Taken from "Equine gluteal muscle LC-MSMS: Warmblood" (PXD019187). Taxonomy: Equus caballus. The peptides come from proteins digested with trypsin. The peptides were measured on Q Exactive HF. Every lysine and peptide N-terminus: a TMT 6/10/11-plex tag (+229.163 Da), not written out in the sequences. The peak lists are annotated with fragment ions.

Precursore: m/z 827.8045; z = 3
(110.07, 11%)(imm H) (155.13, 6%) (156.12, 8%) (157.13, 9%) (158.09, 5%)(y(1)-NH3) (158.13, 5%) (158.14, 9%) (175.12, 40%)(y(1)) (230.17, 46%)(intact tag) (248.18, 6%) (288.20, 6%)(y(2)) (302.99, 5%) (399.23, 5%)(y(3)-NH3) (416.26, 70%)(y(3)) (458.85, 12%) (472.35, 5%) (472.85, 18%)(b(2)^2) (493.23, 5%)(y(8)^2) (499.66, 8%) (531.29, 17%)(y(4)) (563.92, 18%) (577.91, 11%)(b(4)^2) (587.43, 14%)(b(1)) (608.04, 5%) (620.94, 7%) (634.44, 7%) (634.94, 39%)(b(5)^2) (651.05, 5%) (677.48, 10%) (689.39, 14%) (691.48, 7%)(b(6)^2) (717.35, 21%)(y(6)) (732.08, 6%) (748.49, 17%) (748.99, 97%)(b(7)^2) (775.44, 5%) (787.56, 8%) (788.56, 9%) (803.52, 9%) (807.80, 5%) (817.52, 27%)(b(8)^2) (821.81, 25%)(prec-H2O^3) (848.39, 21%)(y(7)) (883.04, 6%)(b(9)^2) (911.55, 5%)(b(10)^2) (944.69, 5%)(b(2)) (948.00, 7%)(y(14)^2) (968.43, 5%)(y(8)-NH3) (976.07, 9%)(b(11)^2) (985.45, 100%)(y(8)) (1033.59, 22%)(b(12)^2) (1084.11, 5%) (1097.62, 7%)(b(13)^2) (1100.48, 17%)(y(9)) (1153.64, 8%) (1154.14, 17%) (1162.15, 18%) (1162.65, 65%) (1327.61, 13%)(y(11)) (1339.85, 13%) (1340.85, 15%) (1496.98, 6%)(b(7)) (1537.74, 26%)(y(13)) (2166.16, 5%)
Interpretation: KKPLNIDHMGEDQLR
Match confidence: very strong
Could also be: none
Mass error: -9.1 ppm
Cleavages seen: 13 of 14
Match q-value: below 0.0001
Precursor neutral mass: 2480.392 Da
Order not fixed by the main ion series: P3-L4